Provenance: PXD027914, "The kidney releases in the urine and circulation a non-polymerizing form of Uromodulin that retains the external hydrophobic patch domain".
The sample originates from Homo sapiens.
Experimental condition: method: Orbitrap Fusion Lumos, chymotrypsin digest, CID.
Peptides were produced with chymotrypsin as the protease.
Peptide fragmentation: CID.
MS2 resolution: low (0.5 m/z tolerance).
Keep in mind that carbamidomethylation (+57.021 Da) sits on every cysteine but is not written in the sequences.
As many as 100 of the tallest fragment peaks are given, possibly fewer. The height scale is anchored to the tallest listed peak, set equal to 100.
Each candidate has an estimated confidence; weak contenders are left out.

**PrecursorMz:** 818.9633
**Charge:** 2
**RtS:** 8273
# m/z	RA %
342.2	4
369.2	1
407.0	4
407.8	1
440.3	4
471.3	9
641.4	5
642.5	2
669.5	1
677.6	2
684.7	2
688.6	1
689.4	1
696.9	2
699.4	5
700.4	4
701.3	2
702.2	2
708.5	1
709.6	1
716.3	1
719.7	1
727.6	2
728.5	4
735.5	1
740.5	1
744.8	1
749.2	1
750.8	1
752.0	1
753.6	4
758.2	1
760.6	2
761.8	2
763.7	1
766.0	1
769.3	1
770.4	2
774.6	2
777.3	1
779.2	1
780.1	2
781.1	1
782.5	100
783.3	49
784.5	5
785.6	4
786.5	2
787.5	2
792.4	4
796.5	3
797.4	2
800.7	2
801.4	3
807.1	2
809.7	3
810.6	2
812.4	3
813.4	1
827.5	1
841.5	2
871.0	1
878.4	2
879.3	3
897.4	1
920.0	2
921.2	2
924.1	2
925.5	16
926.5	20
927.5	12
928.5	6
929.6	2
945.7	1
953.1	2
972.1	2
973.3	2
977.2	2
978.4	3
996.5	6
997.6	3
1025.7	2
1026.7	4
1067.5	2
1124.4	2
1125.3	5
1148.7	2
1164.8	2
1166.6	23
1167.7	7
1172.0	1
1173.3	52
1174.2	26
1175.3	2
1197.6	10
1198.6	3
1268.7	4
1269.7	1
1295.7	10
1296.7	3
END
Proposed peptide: GVVLAPDGSTVAVEPLL
ID confidence: high
PTMs: none; Intensity explained: 19%; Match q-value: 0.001; Protein match: N-acetylmuramoyl-L-alanine amidase (PGLYRP2, Q96PD5); Protein positions: 109-125; Species: Homo sapiens; Order taken from the database: G1-L4, P6-S9, T10-V11, P15-L17
Marked peaks: 342.2 y3 | 471.3 y4 | 641.4 y6 | 1197.6 y12 | 1268.7 y13 | 440.3 b5 | 796.5 b9 | 996.5 b11 | 1067.5 b12 | 1166.6 b13 | 1295.7 b14 | 642.5 y6 iso1 | 797.4 b9 iso1 | 997.6 b11 iso1 | 1167.7 b13 iso1 | 1198.6 y12 iso1 | 1269.7 y13 iso1 | 1296.7 b14 iso1